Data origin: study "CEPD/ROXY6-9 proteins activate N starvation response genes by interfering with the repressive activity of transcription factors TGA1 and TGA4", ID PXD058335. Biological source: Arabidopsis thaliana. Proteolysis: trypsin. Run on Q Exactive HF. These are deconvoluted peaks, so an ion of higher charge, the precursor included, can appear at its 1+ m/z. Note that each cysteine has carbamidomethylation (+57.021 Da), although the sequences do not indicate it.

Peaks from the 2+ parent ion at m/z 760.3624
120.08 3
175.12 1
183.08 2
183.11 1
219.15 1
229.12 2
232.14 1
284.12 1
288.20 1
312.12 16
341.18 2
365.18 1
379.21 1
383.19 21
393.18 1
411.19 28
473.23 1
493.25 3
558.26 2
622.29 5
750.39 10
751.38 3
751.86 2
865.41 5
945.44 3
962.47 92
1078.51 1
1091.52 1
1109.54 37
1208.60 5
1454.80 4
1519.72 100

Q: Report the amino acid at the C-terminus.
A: Residue: arginine (R).

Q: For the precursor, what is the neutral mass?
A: Take the m/z, subtract 1.00728, multiply what remains by 2, and you get 1518.710 Da.

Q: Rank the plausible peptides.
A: (-17.03)-QAEVFPDKENFGR
Estimated probability: 0.99

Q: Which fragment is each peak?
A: y1 = 175.12 | y2 = 232.14 | y3 = 379.21 | y4 = 493.25 | y5 = 622.29 | y6 = 750.39 | y7 = 865.41 | y8 = 962.47 | y9 = 1109.54 | y10 = 1208.60 | b2 = 183.08 | b3 = 312.12 | b4 = 411.19 | b5 = 558.26 | y8-NH3 = 945.44 | y8-NH3 2+ = 473.23 | y9-H2O = 1091.52 | b4-H2O = 393.18 | a3 = 284.12 | a4 = 383.19 | p-NH3 2+ = 751.86 | p = 1519.72 | int. EV = 229.12 | int. PDK = 341.18 | imm F = 120.08

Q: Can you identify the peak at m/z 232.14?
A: Ion: y2. m/z: 232.14. Corresponds to the last 2 residues (GR), charge 1+.

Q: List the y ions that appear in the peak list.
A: y1, y2, y3, y4, y5, y6, y7, y8, y9 and y10.